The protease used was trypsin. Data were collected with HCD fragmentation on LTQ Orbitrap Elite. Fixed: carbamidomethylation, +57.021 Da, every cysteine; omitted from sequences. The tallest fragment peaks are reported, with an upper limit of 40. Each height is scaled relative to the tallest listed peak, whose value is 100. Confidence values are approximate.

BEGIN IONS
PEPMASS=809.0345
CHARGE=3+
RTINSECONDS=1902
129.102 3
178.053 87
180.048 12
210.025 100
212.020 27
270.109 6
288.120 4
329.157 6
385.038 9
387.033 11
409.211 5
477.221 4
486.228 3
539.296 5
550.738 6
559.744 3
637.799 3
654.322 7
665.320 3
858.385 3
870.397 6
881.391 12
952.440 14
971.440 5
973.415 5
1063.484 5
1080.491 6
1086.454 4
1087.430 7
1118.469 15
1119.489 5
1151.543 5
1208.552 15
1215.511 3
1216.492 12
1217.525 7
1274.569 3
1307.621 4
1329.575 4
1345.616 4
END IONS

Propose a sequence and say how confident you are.
RGDPLDTDTM[+15.9949]VGAQASEQQFDK (almost certain, 99%)

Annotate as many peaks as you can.
y3 (409.211); y5 (665.320); y7 (881.391); y8 (952.440); y9 (1080.491); y10 (1151.543); y11 (1208.552); y12 (1307.621); b3 (329.157); b5 (539.296); b6 (654.322); b8 (870.397); b9 (971.440); b9^2 (486.228); b10 (1118.469); b10^2 (559.744); b11 (1217.525); b12 (1274.569); b12^2 (637.799); b13 (1345.616); y1-18 (129.102); y9-17 (1063.484); b9-18^2 (477.221); b10-18^2 (550.738); internal-GDP (270.109); internal-ASE (288.120)

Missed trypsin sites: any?
The count is 1, after R1.

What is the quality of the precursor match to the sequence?
Calculated m/z: 809.0361; error: -1.9 ppm.

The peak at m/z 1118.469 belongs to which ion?
The identity of the m/z 1118.469 peak is b10: the first 10 residues (RGDPLDTDTM), charge 1+.